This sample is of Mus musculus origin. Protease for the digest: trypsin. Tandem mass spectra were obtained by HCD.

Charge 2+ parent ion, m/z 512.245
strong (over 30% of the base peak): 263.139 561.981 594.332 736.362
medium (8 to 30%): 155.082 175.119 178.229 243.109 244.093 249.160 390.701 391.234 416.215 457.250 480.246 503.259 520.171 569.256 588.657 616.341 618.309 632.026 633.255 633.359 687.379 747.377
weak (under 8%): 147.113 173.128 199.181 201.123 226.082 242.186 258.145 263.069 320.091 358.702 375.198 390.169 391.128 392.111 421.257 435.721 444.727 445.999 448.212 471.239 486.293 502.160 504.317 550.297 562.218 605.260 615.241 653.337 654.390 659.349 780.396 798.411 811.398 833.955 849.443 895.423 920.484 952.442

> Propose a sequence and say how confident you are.
1. AGDM[+15.9949]ELKPF (secure, 99%)

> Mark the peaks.
y2 at 263.14, y3 at 391.23, y4 at 504.32, y5 at 633.36, y6 at 780.40, y6++ at 390.70, y7 at 895.42, y7++ at 448.21, y8 at 952.44, b3 at 244.09, b4 at 391.13, b5 at 520.17, b6 at 633.26, y6-CH4SO++ at 358.70, y7-CH4SO++ at 416.22, b3-H2O at 226.08, b5-H2O at 502.16, b6-CH4SO at 569.26, b6-H2O at 615.24, a6 at 605.26, parent-CH4SO++ at 480.25, internal-GDM[+15.9949] at 320.09, internal-M[+15.9949]EL at 390.17, internal-DM[+15.9949]E at 392.11

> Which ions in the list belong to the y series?
y2, y3, y4, y5, y6, y7 and y8.